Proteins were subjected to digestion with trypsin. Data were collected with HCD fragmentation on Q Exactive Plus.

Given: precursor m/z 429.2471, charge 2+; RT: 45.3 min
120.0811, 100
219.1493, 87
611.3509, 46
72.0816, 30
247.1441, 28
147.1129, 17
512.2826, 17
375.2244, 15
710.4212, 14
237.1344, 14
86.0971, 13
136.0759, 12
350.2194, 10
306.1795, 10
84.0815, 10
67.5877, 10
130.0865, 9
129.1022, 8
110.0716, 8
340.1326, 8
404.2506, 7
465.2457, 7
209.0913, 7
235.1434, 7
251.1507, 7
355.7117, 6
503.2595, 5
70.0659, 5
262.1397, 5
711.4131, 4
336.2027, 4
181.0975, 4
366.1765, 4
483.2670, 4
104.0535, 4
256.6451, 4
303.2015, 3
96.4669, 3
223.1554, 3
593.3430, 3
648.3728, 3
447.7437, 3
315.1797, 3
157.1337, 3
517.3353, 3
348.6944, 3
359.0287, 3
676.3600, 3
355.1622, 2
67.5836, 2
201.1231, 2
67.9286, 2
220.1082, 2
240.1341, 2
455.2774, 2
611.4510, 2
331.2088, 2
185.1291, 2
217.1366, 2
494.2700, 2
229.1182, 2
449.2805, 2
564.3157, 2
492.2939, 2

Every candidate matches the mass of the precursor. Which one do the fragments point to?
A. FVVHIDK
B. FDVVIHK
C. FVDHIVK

The answer is A, FVVHIDK.

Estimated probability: 99%
Explained peaks: [(147.1129, "y1 +K"), (262.1397, "y2 +D"), (375.2244, "y3 +I"), (512.2826, "y4 +H"), (256.6451, "y4++"), (611.3509, "y5 +V"), (306.1795, "y5++"), (710.4212, "y6 +V"), (355.7117, "y6++"), (247.1441, "b2 +FV"), (483.2670, "b4 +VH"), (129.1022, "y1-H2O"), (130.0865, "y1-NH3"), (494.2700, "y4-H2O"), (593.3430, "y5-H2O"), (219.1493, "a2"), (455.2774, "a4"), (201.1231, "ID-CO internal"), (223.1554, "HI-CO internal"), (229.1182, "ID internal"), (237.1344, "VH internal"), (251.1507, "HI internal"), (336.2027, "VVH internal"), (350.2194, "VHI internal"), (366.1765, "HID internal"), (465.2457, "VHID internal"), (72.0816, "immonium V"), (84.0815, "immonium K-NH3"), (86.0971, "immonium L/I"), (110.0716, "immonium H"), (120.0811, "immonium F")]